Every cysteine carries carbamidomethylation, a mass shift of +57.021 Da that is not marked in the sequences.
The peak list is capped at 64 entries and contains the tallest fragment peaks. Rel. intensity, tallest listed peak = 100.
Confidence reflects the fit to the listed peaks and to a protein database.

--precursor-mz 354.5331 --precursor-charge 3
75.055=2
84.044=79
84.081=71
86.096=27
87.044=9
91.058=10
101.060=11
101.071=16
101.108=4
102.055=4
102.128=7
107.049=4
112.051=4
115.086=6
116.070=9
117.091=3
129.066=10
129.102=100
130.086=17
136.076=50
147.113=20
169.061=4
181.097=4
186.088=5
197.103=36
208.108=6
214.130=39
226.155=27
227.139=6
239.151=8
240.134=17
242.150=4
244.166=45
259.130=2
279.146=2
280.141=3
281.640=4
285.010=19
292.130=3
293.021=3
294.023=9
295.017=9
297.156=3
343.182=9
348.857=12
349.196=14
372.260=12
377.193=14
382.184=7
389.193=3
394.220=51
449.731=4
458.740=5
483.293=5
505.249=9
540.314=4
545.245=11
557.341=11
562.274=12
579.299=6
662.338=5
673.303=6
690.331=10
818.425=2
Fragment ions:
* 84.044 = immonium Q-17
* 84.081 = immonium K-17
* 101.071 = immonium Q
* 101.108 = immonium K
* 129.102 = y1-18
* 130.086 = y1-17
* 136.076 = immonium Y
* 147.113 = y1
* 197.103 = b2-17
* 214.130 = b2
* 226.155 = y2-18
* 227.139 = y2-17
* 242.150 = y4-17^2
* 244.166 = y2
* 281.640 = b5^2
* 348.857 = precursor-17^3
* 349.196 = a3
* 372.260 = y3
* 377.193 = b3
* 449.731 = b8-17^2
* 483.293 = y4-17
* 505.249 = b4
* 540.314 = y5-17
* 545.245 = b5-17
* 557.341 = y5
* 562.274 = b5
* 662.338 = a6
* 673.303 = b6-17
* 690.331 = b6
* 818.425 = b7
Top hit: GRYQGQKPK 0.99
Modified residues: none; Formula: C46H76N16O13; Calculated monoisotopic mass: 1060.5778 Da; Precursor error: -0.3 ppm; Residues the ladder does not order: G1-R2

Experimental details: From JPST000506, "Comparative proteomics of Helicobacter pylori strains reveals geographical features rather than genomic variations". Conditions of this sample: organism: Helicobacter pylori. Proteolysis was carried out with trypsin.